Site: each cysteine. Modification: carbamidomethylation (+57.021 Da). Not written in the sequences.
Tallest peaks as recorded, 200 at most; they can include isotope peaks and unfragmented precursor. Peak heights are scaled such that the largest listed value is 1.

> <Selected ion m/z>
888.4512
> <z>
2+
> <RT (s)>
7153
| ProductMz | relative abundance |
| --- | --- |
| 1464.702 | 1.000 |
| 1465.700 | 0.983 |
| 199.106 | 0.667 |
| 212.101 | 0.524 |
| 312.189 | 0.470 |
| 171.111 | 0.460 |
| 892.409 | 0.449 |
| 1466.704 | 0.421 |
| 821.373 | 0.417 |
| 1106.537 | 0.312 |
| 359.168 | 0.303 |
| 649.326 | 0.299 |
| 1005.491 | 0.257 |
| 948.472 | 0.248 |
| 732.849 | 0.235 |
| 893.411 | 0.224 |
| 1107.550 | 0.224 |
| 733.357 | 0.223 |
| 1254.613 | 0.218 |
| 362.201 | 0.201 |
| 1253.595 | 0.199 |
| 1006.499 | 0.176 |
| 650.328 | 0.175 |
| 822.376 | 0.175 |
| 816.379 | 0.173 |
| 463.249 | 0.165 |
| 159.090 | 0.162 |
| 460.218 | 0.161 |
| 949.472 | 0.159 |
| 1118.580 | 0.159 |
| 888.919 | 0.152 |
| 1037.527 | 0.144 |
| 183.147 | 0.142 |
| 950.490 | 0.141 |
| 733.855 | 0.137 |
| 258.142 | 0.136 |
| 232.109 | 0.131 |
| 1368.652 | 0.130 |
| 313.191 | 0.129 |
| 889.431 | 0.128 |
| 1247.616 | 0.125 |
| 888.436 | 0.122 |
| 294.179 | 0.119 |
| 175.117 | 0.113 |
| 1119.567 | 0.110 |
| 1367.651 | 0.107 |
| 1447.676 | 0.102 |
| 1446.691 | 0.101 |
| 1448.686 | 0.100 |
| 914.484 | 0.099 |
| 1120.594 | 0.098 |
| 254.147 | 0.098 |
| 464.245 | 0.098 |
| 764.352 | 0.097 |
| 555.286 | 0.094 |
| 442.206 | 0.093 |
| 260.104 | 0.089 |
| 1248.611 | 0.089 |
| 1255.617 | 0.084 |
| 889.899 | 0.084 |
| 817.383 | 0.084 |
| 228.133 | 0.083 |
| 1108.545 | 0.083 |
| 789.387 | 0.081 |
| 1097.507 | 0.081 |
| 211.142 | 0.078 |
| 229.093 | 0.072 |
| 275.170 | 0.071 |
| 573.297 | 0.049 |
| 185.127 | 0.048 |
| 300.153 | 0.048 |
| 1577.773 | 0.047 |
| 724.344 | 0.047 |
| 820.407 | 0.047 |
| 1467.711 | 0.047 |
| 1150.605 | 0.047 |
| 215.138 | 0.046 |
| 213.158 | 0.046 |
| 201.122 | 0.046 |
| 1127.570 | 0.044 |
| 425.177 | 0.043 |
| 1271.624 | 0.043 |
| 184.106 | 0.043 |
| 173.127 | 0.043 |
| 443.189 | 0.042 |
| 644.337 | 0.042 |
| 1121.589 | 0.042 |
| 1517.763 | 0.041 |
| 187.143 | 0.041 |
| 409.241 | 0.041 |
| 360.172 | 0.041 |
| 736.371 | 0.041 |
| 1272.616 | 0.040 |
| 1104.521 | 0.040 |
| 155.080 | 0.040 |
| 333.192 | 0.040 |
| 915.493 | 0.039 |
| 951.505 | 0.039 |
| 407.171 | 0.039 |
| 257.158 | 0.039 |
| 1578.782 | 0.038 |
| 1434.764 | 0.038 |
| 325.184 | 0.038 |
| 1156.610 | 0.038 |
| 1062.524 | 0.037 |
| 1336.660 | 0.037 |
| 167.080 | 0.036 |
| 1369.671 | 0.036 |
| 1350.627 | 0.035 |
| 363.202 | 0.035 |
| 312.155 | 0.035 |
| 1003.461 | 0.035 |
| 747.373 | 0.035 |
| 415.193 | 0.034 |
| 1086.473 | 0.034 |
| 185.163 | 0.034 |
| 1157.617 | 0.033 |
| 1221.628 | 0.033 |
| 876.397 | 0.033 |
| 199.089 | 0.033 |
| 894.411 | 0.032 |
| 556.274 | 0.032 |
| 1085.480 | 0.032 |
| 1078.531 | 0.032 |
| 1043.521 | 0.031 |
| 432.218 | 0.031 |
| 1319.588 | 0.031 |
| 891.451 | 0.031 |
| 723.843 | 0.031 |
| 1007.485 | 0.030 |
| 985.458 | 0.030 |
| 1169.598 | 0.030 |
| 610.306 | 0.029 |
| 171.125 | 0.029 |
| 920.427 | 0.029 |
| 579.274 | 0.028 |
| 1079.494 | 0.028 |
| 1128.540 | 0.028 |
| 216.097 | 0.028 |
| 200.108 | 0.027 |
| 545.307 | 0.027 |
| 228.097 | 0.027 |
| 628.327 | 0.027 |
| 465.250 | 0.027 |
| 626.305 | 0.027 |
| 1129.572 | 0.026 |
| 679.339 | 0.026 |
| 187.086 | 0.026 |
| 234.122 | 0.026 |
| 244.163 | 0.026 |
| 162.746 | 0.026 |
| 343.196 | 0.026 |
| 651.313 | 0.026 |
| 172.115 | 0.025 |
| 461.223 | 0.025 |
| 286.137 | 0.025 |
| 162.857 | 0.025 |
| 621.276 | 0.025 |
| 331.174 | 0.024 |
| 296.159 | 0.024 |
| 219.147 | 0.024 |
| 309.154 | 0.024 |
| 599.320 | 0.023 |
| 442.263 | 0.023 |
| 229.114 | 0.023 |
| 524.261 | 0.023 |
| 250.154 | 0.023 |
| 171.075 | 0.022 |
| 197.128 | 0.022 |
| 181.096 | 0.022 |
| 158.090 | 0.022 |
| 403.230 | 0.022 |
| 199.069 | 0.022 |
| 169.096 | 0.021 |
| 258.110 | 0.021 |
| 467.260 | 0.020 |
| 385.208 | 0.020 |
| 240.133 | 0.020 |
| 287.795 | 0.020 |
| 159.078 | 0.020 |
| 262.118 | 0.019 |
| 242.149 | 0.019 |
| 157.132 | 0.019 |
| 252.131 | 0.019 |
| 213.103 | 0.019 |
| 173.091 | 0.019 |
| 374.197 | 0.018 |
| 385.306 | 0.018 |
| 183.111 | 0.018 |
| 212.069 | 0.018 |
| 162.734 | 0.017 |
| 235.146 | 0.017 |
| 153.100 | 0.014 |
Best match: TPIPNFTLAGDWTSQK [very strong]
Mods: none | Molecular formula: C81H122N20O25 | Monoisotopic mass: 1774.8890 Da | Matched intensity: 63% | Bond coverage: 13 of 15 | Order not shown by the fragments: T1-P2, Q15-K16
Fragment assignments: internal LA-CO at 157.13, immonium W at 159.09, a2 at 171.11, a2 isotope at 172.12, b2-H2O at 181.10, internal PI-CO at 183.15, internal PN-CO at 184.11, internal LA at 185.13, internal TL-CO at 187.14, internal TL-H2O at 197.13, b2 at 199.11, b2 isotope at 200.11, internal PI at 211.14, internal PN at 212.10, internal PN isotope at 213.10, internal TL at 215.14, internal SQ at 216.10, internal NF-CO at 234.12, internal LAG at 242.15, y2-H2O at 257.16, y2-NH3 at 258.14, internal NF at 262.12, y2 at 275.17, b3-H2O at 294.18, b3 at 312.19, b3 isotope at 313.19, internal IPN at 325.18, internal TLAG at 343.20, internal PNF at 359.17, internal PNF isotope at 360.17, y3 at 362.20, y3 isotope at 363.20, b4 at 409.24, internal PNFT at 460.22, internal PNFT isotope at 461.22, y4 at 463.25, internal PNFTL at 573.30, internal PNFTLA at 644.34, y5 at 649.33, y5 isotope at 650.33, y13-H2O^2 at 723.84, y13-NH3^2 at 724.34, y13^2 at 732.85, y6 at 764.35, y14^2 at 789.39, y7 at 821.37, y7 isotope at 822.38, y8 at 892.41, y8 isotope at 893.41, y8 2nd isotope at 894.41, y9 at 1005.49, y9 isotope at 1006.50, y10 at 1106.54, y10 isotope at 1107.55, y10 2nd isotope at 1108.55, b11 at 1127.57, y11 at 1253.60, y12-NH3 at 1350.63, y12 at 1367.65, y12 isotope at 1368.65, y13-H2O at 1446.69, y13-NH3 at 1447.68, y13-NH3 isotope at 1448.69, y13 at 1464.70, y13 isotope at 1465.70, y13 2nd isotope at 1466.70, y13 3rd isotope at 1467.71, y14 at 1577.77, y14 isotope at 1578.78

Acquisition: Peptides were generated by digestion with trypsin. Instrument: Q Exactive (fragmentation by HCD).